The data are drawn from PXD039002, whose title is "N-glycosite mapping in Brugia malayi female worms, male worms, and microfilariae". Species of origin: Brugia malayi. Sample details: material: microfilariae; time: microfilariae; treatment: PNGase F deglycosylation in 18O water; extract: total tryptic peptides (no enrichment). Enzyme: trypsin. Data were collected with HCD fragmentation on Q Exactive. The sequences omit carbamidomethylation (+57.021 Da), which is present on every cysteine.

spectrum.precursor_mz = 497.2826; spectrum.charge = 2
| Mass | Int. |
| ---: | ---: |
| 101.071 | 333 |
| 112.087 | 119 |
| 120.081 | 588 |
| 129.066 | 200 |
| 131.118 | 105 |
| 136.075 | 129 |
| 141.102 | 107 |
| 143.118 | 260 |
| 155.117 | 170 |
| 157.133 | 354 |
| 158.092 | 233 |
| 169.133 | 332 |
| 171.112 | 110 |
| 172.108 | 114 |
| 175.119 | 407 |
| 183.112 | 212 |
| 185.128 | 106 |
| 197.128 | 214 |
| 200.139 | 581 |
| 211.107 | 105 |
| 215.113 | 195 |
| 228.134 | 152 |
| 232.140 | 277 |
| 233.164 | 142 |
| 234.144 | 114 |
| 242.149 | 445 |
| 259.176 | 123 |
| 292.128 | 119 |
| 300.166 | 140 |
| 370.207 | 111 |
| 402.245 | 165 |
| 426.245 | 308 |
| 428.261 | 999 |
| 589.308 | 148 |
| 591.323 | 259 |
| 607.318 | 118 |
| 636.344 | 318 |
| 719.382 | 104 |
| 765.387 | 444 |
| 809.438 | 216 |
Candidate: AIFLESVSK (tentative, 40%)
Measured neutral mass: 992.551 Da
Assignments: 234.14 (y2 +SK), 809.44 (y7), 185.13 (b2 +AI), 157.13 (a2), 120.08 (F immonium)